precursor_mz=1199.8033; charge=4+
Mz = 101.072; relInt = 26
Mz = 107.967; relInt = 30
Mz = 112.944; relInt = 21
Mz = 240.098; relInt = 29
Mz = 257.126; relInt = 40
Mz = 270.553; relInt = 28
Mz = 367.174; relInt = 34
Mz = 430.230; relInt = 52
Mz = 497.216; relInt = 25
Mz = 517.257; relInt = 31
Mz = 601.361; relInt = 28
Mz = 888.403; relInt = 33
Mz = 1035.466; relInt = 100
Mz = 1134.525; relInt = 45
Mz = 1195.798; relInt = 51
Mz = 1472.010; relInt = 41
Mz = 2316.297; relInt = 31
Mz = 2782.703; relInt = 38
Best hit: QQQPPKQQQQQQQQQQQEQQHSSFEDELSEVFENQSPDAK via the M+1 peak (tentative)
Neutral mass: 4795.184 Da (M+1 peak)
Assigned peaks:
430.230,y(4)
517.257,y(5)
888.403,y(8)
1035.466,y(9)
1134.525,y(10)
257.126,b(2)
240.098,b(2)-NH3
367.174,b(3)-H2O
101.072,a(1)

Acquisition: Species: Mus musculus. The proteins underwent trypsin digestion. The mass spectrometer used was Q Exactive, with HCD as the fragmentation method.